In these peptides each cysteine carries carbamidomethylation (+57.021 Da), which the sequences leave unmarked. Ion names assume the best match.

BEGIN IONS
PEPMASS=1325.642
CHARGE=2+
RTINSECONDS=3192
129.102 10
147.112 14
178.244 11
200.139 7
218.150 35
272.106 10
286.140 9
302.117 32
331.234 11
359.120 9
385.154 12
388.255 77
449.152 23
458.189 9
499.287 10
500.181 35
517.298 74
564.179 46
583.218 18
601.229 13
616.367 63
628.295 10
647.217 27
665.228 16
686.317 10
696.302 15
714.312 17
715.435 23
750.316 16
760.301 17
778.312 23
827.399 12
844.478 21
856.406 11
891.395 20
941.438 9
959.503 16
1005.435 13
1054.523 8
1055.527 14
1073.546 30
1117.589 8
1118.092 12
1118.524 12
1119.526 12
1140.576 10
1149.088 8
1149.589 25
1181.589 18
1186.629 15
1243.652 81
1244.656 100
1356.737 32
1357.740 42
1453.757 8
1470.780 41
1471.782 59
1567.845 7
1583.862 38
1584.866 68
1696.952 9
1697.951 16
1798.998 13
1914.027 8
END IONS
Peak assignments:
| m/z | ion |
|---|---|
| 129.102 | y1-H2O |
| 147.112 | y1 |
| 200.139 | y2-H2O |
| 218.150 | y2 |
| 272.106 | b3-H2O |
| 286.140 | internal VEG |
| 302.117 | internal PGM(ox) |
| 331.234 | y3 |
| 359.120 | internal NDE |
| 388.255 | y4 |
| 449.152 | internal PGM(ox)M(ox) |
| 458.189 | internal NDEV |
| 499.287 | y5-H2O |
| 517.298 | y5 |
| 564.179 | internal PGM(ox)M(ox)D |
| 616.367 | y6 |
| 665.228 | internal PGM(ox)M(ox)DT |
| 715.435 | y7 |
| 844.478 | y8 |
| 959.503 | y9 |
| 1055.527 | y10-H2O |
| 1073.546 | y10 |
| 1186.629 | y11 |
| 1243.652 | y12 |
| 1244.656 | y12 M+1 |
| 1356.737 | y13 |
| 1357.740 | y13 M+1 |
| 1453.757 | y14-NH3 |
| 1470.780 | y14 |
| 1471.782 | y14 M+1 |
| 1583.862 | y15 |
| 1584.866 | y15 M+1 |
| 1696.952 | y16 |
| 1697.951 | y16 M+1 |
Candidate sequences: {"ASMPGM(ox)M(ox)DTILNLGLNDEVVEGLAK": "probable"}
Share of listed intensity explained: 71% | Bond coverage: 16 of 24

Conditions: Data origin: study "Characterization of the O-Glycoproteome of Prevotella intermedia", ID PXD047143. Sample: Prevotella intermedia ATCC 25611 = DSM 20706. Digestion: trypsin. Acquisition: HCD on Orbitrap Fusion Lumos.